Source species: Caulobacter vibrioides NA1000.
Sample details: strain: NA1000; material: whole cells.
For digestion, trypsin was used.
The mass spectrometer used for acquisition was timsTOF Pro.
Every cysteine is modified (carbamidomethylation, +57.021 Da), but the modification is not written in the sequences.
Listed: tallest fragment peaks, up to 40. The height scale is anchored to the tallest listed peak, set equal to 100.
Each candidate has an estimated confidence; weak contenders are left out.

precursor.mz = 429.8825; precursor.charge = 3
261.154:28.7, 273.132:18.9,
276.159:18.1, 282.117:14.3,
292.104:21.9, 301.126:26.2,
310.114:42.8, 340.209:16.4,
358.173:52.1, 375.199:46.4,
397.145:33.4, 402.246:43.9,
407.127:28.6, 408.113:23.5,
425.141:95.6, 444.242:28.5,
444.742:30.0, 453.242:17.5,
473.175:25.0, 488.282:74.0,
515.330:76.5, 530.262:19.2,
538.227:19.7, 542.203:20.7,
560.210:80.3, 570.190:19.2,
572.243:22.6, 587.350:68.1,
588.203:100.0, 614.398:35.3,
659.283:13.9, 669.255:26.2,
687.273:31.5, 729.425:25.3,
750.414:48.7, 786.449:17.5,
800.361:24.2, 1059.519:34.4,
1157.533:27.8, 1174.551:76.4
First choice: LDGDHYVLNGGK [very high]
Modifications: none
Calculated monoisotopic mass: 1286.6255 Da
Intensity explained: 50%
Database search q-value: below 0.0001
Species: Caulobacter vibrioides
Measured neutral mass: 1286.626 Da
Peak annotations: 261.154 [y3], 310.114 [GDH internal], 358.173 [y4-NH3], 375.199 [y4], 425.141 [DGDH internal], 444.242 [y8^2], 444.742 [y8^2+i], 473.175 [GDHY internal], 488.282 [y5], 530.262 [y10^2], 538.227 [b5], 587.350 [y6], 750.414 [y7], 800.361 [b7], 1059.519 [y10], 1157.533 [y11-NH3], 1174.551 [y11]
Probable co-eluting peptide: AGDVIQVR (2+, m/z 429.24): 402.246 [y3], 515.330 [y4], 614.398 [y5], 729.425 [y6], 786.449 [y7]